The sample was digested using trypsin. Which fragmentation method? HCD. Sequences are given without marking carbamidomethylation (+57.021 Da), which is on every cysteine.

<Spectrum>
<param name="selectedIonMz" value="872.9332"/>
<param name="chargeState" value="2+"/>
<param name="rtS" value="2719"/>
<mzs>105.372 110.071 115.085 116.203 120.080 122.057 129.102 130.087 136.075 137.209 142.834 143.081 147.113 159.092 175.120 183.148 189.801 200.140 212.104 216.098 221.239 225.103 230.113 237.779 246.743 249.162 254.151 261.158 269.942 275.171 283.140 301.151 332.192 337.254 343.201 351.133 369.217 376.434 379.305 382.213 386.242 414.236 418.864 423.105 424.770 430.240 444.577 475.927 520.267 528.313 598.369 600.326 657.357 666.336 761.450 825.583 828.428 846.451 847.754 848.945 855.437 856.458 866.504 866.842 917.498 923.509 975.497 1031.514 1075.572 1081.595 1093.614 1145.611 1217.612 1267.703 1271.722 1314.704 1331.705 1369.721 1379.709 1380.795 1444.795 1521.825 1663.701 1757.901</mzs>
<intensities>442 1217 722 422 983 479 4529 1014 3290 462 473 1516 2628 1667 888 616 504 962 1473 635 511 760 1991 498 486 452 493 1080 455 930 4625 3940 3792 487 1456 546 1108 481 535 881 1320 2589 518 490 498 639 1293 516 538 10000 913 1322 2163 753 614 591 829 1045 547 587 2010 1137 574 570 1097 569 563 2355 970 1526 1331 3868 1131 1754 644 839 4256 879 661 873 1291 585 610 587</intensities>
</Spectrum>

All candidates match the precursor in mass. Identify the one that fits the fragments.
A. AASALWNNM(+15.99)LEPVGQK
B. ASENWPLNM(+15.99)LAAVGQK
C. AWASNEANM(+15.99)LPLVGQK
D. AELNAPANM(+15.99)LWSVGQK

AASALWNNM(+15.99)LEPVGQK, choice A. Matched fragment ions of the b and y series: 10 for A, 3 for B, 3 for C and 3 for D.

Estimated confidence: 99%
Ion assignments: 147.113 = y1 | 275.171 = y2 | 332.192 = y3 | 528.313 = y5 | 657.357 = y6 | 1031.514 = y9 | 143.081 = b2 | 230.113 = b3 | 301.151 = b4 | 414.236 = b5 | 129.102 = y1-H2O | 130.087 = y1-NH3 | 212.104 = b3-H2O | 283.140 = b4-H2O | 115.085 = a2 | 386.242 = a5 | 254.151 = int PVG | 159.092 = imm W